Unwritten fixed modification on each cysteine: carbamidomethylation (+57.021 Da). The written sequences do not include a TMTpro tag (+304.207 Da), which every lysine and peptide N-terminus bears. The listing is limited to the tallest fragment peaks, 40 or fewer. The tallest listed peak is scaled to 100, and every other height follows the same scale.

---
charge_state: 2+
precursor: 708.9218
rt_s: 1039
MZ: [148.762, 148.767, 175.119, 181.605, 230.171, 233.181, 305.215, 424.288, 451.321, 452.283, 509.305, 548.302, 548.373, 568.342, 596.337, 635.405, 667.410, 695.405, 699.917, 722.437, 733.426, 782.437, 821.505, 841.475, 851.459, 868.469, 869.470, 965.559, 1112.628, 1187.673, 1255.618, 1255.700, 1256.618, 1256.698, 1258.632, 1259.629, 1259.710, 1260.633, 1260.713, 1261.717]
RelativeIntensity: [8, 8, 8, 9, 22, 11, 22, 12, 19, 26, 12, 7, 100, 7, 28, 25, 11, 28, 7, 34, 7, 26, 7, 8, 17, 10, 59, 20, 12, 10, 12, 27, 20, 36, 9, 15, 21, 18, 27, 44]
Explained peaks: {"305.22": "cleaved tag", "424.29": "a1", "451.32": "y1", "452.28": "b1", "509.31": "b2", "548.37": "y2", "568.34": "a3", "596.34": "b3", "635.41": "y3", "667.41": "a4", "695.41": "b4", "699.92": "prec-H2O++", "722.44": "y4", "782.44": "b5", "821.51": "y5", "841.48": "a6", "851.46": "b6-H2O", "869.47": "b6", "965.56": "y7"}
Possible identities:
1) FGSVSSPK - 99%
Mods: only the fixed ones
Chemical formula: C52[13C]14H107N11[15N]4O18
Explained intensity: 58%
Bond coverage: 7 of 7
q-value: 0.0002
From protein: PDZ and LIM domain protein 5 (Pdlim5, Q8CI51)
Precursor neutral mass: 1415.829 Da

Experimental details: The specimen is from Mus musculus. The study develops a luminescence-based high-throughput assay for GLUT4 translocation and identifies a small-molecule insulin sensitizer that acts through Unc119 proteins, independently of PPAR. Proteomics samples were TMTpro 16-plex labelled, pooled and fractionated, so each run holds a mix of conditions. The sample: multiplex: pooled TMTpro-16plex channels of mixed experimental conditions. Enzymatic digestion was performed using trypsin. Instrument: Orbitrap Eclipse (fragmentation by HCD).